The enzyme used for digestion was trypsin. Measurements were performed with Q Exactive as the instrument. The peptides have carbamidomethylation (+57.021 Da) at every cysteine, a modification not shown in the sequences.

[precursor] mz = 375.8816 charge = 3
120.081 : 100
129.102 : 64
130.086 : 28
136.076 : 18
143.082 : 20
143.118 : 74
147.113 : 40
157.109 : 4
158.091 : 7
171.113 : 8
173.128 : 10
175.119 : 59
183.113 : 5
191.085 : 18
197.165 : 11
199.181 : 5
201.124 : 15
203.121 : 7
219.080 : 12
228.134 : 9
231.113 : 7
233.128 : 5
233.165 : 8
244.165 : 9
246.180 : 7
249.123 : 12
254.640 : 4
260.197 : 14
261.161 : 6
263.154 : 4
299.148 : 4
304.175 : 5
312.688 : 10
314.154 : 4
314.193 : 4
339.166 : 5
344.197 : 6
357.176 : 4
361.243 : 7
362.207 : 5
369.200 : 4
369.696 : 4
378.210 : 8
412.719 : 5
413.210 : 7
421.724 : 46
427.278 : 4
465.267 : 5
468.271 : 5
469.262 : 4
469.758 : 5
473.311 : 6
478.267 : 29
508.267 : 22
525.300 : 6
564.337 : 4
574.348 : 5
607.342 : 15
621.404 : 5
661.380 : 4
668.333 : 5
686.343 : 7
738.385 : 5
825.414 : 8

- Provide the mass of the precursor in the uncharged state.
  It comes to 1124.623 Da, via (m/z − 1.00728) × 3.

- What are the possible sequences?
  1) GLISMVGHRR (very high)

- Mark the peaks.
  143.118  a2+
175.119  y1+
421.724  y7++
478.267  y8++
191.085  internal SM-CO
607.342  y5-NH3+
201.124  internal IS
219.080  internal SM
312.688  y5++
173.128  internal IS-CO
171.113  b2+
378.210  y6++
825.414  y7-NH3+
413.210  y7-NH3++
158.091  y1-NH3+
525.300  y4+
469.758  y8-NH3++
304.175  y5-NH3++
412.719  y7-H2O++
183.113  internal IS-H2O
738.385  y6-NH3+
469.262  y8-H2O++
157.109  y1-H2O+
369.696  y6-NH3++
254.640  y4-NH3++
314.193  y2-NH3+
263.154  y4++

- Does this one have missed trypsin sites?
  Count: 1. Location: after R9.

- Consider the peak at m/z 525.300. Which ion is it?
  mz=525.300; ion=y4+; description=the last 4 residues (GHRR), charge 1+

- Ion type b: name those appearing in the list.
  b2.